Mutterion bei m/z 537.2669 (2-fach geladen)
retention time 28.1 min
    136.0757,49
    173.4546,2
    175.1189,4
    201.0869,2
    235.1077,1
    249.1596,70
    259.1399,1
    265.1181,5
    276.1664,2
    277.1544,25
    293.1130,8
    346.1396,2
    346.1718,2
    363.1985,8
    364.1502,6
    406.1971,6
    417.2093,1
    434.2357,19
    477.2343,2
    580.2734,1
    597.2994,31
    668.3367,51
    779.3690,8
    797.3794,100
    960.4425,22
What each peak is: 175.12 (y1 +R); 276.17 (y2 +T); 363.20 (y3 +S); 434.24 (y4 +A); 597.30 (y5 +Y); 668.34 (y6 +A); 797.38 (y7 +E); 960.44 (y8 +Y); 277.15 (b2 +LY); 406.20 (b3 +E); 477.23 (b4 +A); 346.17 (y3-NH3); 417.21 (y4-NH3); 580.27 (y5-NH3); 779.37 (y7-H2O); 249.16 (a2); 201.09 (int(EA)); 235.11 (int(AY)); 265.12 (int(YE-CO)); 293.11 (int(YE)); 346.14 (int(YEA-H2O)); 364.15 (int(YEA)); 136.08 (imm Y)
First choice: LYEAYASTR (confidence 0.99)
Mods: none | Precursor mass error: +0.3 ppm | Bonds covered: 8 of 8 | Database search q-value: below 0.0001 | Residues the ladder does not order: none

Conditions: Species listed for the study: Sulfurospirillum multivorans and Sulfurospirillum cavolei NBRC 109482. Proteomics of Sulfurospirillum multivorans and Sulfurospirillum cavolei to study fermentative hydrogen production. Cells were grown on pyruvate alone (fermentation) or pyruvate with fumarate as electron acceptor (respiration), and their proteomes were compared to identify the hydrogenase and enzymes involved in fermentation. Recorded for this sample: material: cells; extract: crude extract, short SDS gel cleanup. The peptides come from proteins digested with trypsin. Fragmentation: HCD; instrument: Orbitrap Fusion.